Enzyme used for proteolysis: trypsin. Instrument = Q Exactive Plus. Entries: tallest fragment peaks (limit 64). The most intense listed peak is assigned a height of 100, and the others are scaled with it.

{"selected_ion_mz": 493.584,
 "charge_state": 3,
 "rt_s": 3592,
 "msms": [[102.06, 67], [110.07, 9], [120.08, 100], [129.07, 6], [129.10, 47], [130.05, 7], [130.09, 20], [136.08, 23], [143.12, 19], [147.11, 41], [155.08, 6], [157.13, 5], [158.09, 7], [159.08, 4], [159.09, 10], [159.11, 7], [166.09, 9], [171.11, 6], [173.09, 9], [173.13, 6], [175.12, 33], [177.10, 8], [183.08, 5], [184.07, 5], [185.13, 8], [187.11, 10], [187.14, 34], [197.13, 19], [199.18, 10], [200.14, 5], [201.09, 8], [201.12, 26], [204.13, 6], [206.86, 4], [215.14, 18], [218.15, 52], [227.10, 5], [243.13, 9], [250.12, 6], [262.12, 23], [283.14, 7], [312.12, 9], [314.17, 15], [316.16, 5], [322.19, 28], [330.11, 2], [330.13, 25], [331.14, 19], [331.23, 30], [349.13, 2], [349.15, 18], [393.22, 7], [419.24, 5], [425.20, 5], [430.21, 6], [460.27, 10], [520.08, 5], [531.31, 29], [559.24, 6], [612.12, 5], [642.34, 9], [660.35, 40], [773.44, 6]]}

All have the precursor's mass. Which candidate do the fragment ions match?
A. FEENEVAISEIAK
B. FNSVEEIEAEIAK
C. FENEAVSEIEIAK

The peptide is FNSVEEIEAEIAK (B).

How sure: 99%
Identified fragments: 102.06 = E immonium | 120.08 = F immonium | 129.10 = y1-H2O | 130.09 = y1-NH3 | 147.11 = y1 | 157.13 = int. IA-CO | 159.11 = int. SV-CO | 173.09 = int. EA-CO | 183.08 = int. EA-H2O | 185.13 = int. IA | 187.11 = int. SV | 200.14 = y2-H2O | 201.09 = int. EA | 201.12 = y2-NH3 | 215.14 = int. EI-CO | 218.15 = y2 | 243.13 = int. EI | 262.12 = b2 | 312.12 = int. EAE-H2O | 314.17 = int. IEA | 330.13 = int. EAE | 331.14 = b3-H2O | 331.23 = y3 | 349.15 = b3 | 430.21 = b4-H2O | 460.27 = y4 | 531.31 = y5 | 559.24 = b5-H2O | 642.34 = y6-H2O | 660.35 = y6 | 773.44 = y7